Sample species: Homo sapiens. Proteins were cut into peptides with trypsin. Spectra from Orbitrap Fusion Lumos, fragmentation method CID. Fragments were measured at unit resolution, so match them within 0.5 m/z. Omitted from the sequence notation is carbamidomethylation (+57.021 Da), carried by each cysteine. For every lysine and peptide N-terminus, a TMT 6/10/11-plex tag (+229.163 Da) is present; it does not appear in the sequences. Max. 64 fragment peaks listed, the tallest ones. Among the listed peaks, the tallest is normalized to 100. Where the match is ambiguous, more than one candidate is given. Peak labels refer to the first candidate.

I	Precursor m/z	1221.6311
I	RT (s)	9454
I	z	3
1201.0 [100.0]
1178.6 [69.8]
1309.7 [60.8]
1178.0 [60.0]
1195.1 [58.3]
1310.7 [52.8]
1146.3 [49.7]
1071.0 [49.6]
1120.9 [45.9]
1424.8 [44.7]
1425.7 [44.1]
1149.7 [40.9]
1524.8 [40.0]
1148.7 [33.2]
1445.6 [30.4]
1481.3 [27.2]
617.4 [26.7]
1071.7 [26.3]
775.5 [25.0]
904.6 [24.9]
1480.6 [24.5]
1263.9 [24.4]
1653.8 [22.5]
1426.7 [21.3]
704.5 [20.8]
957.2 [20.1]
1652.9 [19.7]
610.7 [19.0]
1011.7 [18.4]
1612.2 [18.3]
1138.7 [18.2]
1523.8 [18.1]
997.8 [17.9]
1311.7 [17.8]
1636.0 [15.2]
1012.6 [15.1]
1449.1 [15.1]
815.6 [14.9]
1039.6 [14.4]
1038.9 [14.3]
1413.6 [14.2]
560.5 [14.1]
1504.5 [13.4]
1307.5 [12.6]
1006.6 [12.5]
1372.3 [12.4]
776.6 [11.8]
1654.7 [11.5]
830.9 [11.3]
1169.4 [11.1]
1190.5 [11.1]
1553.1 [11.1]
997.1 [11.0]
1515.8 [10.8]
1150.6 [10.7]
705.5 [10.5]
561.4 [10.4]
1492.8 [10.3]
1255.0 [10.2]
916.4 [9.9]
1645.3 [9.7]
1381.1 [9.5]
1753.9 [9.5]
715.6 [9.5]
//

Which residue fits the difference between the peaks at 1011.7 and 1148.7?
Gap 137.0: histidine (H), residue mass 137.1.

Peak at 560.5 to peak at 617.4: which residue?
Observed difference: 56.9. Matching residue: glycine (G). Residue mass: 57.0.

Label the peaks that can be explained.
1309.7  y11
1178.0  b20 2+
1310.7  y11 iso1
1071.0  b18 2+
1424.8  y12
1425.7  y12 iso1
1148.7  b9
617.4  y4
775.5  y6
904.6  y7
1480.6  b26 2+
1653.8  y14 iso1
704.5  y5
1652.9  y14
610.7  b10 2+
1011.7  b8
1138.7  y9
1523.8  y13
815.6  b6
560.5  y3
776.6  y6 iso1
997.1  b17-H2O 2+ or y27-H2O 3+
705.5  y5 iso1
715.6  b12 2+

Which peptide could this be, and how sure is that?
LVSQTGPVHAPIFTM[+15.9949]SVEVDGNSFEASGPSK (99%)

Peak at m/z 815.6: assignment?
The identity of the m/z 815.6 peak is b6: the first 6 residues (LVSQTG), charge 1+.